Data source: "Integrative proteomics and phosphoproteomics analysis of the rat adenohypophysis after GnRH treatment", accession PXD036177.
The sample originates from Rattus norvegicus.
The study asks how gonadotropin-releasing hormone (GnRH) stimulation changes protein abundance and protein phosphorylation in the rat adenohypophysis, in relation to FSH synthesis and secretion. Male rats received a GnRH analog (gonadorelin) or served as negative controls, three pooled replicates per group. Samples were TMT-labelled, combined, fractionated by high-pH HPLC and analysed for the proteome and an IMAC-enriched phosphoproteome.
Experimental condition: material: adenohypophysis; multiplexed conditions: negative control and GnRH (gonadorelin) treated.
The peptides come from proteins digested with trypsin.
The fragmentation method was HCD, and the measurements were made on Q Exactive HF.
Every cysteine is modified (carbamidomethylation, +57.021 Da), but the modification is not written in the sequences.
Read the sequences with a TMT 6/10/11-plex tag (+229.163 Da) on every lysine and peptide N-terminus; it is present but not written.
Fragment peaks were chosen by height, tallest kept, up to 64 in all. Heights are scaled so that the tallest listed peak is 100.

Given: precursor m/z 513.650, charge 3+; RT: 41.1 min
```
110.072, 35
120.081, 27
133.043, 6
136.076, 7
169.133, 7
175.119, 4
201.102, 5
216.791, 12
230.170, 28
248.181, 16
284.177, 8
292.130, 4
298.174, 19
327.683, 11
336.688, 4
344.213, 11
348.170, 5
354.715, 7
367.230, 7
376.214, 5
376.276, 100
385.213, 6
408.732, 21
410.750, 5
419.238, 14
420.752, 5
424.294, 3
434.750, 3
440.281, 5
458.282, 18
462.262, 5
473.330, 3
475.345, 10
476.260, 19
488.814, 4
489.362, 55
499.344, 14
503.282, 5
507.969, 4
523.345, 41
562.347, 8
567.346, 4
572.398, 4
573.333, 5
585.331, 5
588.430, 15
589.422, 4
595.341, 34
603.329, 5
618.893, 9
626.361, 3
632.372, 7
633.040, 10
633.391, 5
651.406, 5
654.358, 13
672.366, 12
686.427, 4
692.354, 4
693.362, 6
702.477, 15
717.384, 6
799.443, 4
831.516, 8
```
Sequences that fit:
1) LDHLENVIK (99%)
Modified residues: only the fixed ones
Theoretical neutral mass: 1537.9234 Da
Share of listed intensity explained: 50%
Cleavages seen: 7 of 8
Source protein: Polypeptide N-acetylgalactosaminyltransferase (Galnt18, A0A8J8XFR5)
Residues: 66-74
Measured neutral mass: 1537.928 Da
Order taken from the database: L1-D2
Fragment assignments: imm H at 110.072 | tag ion at 230.170 | b3²⁺ at 298.174 | b4²⁺ at 354.715 | y1 at 376.276 | b5²⁺ at 419.238 | b2 at 458.282 | b6²⁺ at 476.260 | y2 at 489.362 | p-NH3³⁺ at 507.969 | a3 at 567.346 | b8-H2O²⁺ at 573.333 | y3 at 588.430 | b3 at 595.341 | y4 at 702.477 | y5 at 831.516